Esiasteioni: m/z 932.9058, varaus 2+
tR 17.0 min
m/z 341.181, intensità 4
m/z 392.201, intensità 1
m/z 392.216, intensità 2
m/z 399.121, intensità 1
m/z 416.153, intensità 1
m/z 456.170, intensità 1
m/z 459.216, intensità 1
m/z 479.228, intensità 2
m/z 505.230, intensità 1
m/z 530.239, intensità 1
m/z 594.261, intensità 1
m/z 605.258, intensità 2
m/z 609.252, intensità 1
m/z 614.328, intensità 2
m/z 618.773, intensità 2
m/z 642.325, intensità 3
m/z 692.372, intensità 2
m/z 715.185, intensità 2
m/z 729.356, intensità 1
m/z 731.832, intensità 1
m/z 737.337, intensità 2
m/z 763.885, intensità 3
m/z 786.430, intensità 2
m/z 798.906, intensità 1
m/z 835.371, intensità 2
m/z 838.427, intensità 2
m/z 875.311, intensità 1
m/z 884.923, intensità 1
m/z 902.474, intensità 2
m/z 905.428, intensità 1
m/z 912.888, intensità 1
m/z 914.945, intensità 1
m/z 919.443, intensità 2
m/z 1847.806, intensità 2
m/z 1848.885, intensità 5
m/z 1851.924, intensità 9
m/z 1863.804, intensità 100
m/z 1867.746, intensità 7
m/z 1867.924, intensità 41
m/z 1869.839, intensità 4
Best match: HYDLITC(+57.02)ESPWAC(+57.02)GR (confidence 0.60); another sequence or form (confidence 0.40)
Neutral mass: 1863.797 Da
Identified fragments:
m/z 341.181, intensità 4 none
m/z 392.201, intensità 1 none
m/z 392.216, intensità 2 none
m/z 399.121, intensità 1 none
m/z 416.153, intensità 1 b3
m/z 456.170, intensità 1 none
m/z 459.216, intensità 1 none
m/z 479.228, intensità 2 none
m/z 505.230, intensità 1 none
m/z 530.239, intensità 1 none
m/z 594.261, intensità 1 none
m/z 605.258, intensità 2 none
m/z 609.252, intensità 1 none
m/z 614.328, intensità 2 a5
m/z 618.773, intensità 2 none
m/z 642.325, intensità 3 b5
m/z 692.372, intensità 2 none
m/z 715.185, intensità 2 none
m/z 729.356, intensità 1 none
m/z 731.832, intensità 1 none
m/z 737.337, intensità 2 b12^2
m/z 763.885, intensità 3 none
m/z 786.430, intensità 2 none
m/z 798.906, intensità 1 none
m/z 835.371, intensità 2 none
m/z 838.427, intensità 2 none
m/z 875.311, intensità 1 none
m/z 884.923, intensità 1 none
m/z 902.474, intensità 2 none
m/z 905.428, intensità 1 none
m/z 912.888, intensità 1 none
m/z 914.945, intensità 1 none
m/z 919.443, intensità 2 none
m/z 1847.806, intensità 2 none
m/z 1848.885, intensità 5 none
m/z 1851.924, intensità 9 none
m/z 1863.804, intensità 100 none
m/z 1867.746, intensità 7 none
m/z 1867.924, intensità 41 none
m/z 1869.839, intensità 4 none

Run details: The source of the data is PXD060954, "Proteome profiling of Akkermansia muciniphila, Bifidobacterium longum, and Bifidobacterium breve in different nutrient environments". The specimen is from Akkermansia muciniphila ATCC BAA-835. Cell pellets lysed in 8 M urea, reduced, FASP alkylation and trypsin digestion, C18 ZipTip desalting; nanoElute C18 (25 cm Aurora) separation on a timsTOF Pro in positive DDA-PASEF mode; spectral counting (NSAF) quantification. Sample conditions: strain: ATCC BAA-835; treatment: monoculture; medium: BHI base medium; material: cell pellet; time: 24 h. The sample was digested using trypsin. The peptides were measured on timsTOF Pro.